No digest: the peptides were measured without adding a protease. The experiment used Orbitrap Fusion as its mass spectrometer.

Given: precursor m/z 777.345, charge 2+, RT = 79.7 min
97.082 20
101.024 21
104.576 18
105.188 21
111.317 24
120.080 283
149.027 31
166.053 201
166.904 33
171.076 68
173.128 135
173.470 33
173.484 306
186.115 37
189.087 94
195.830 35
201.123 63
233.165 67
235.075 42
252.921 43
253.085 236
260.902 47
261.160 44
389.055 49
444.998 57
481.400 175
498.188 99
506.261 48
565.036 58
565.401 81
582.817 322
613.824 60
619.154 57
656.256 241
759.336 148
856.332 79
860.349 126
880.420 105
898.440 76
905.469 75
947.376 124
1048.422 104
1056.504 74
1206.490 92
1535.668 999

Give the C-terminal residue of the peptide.
Methionine (M)

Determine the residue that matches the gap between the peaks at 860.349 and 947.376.
Gap: 87.027 | Match: serine (S) | Residue mass: 87.032

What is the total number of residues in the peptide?
Peptide length = 16 residues.

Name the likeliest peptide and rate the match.
1. SLFGTTSGFGTSGTSM[+15.9949] (0.99)

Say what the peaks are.
166.053: y1, 253.085: y2, 498.188: y5, 656.256: y7, 860.349: y9, 947.376: y10, 1048.422: y11, 1206.490: y13, 201.123: b2, 506.261: b5, 898.440: b9, 1056.504: b11, 189.087: y2-CH4SO, 235.075: y2-H2O, 880.420: b9-H2O, 173.128: a2, 120.080: immonium F

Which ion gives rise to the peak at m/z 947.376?
The ion y10 gives the peak at m/z 947.376; it corresponds to the last 10 residues (SGFGTSGTSM), charge 1+.

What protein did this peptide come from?
mRNA export factor RAE1 (RAE1, P78406), residues 2 to 17.

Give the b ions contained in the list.
b2, b5, b9 and b11.

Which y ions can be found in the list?
y1, y2, y5, y7, y9, y10, y11 and y13.